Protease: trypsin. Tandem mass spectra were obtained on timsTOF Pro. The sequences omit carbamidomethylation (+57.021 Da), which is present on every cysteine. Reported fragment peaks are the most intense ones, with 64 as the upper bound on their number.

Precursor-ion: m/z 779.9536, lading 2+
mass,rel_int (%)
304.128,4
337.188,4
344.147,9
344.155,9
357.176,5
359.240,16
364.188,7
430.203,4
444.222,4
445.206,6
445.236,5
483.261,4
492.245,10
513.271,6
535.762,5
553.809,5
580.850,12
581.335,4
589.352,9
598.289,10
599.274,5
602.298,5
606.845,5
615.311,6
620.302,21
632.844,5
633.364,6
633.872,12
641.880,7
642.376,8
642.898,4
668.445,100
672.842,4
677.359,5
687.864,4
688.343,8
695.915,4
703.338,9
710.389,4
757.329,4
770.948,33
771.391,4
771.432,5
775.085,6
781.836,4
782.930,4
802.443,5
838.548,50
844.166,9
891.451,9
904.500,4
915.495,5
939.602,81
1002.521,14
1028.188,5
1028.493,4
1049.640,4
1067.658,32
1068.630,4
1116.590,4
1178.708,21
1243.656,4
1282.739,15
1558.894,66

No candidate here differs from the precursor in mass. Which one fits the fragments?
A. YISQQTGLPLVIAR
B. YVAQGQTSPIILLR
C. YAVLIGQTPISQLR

A, YISQQTGLPLVIAR.

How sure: high
What each peak is: SQQ internal = 344.155; y3 = 359.240; b3 = 364.188; SQQT internal = 445.206; b4 = 492.245; y11-H2O²⁺ = 589.352; b5-H2O = 602.298; b5 = 620.302; y12-NH3²⁺ = 633.364; y12²⁺ = 641.880; y12²⁺+i = 642.376; y6 = 668.445; b6-H2O = 703.338; precursor-H2O²⁺ = 770.948; precursor-NH3²⁺ = 771.432; y8 = 838.548; b8 = 891.451; y9 = 939.602; y10-H2O = 1049.640; y10 = 1067.658; y11-NH3 = 1178.708; y12 = 1282.739; precursor = 1558.894